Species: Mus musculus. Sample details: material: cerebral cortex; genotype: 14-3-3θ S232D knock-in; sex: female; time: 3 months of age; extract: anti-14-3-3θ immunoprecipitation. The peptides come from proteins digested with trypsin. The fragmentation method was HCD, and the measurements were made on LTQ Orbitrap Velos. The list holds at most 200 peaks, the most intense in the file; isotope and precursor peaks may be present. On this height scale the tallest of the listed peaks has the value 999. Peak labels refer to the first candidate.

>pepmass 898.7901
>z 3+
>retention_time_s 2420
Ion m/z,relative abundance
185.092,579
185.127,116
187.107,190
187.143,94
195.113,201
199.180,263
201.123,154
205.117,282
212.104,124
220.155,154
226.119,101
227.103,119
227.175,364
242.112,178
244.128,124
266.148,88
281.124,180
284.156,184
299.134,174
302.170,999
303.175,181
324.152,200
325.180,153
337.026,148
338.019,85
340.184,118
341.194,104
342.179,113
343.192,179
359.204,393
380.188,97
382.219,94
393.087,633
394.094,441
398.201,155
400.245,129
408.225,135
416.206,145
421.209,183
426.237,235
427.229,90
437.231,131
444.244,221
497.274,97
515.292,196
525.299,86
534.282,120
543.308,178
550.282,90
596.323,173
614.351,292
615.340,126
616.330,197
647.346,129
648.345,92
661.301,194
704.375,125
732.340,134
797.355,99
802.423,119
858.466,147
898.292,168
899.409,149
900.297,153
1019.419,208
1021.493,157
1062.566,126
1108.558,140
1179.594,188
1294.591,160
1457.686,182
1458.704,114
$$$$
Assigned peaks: [(205.117, "y2 +SV"), (302.170, "y3 +P"), (416.206, "y5 +GG"), (1062.566, "y11"), (343.192, "b3 +VDK"), (444.244, "b4 +T"), (543.308, "b5 +V"), (614.351, "b6 +A"), (284.156, "y3-H2O"), (398.201, "y5-H2O"), (325.180, "b3-H2O"), (426.237, "b4-H2O"), (525.299, "b5-H2O"), (187.107, "a2"), (212.104, "int. GGP"), (242.112, "int. GPS"), (299.134, "int. GGPS"), (324.152, "int. PPE"), (340.184, "int. PEL"), (303.175, "y3 isotope")]
Assignment: VDKTVAPSTC[Carbamidomethyl]SKPTC[Carbamidomethyl]PPPELLGGPSV
Conf.: strong
Could also be: none
Molecular formula: C116H192N30O39S2
Calculated monoisotopic mass: 2693.3404 Da
Cleavage: one end was not made by the enzyme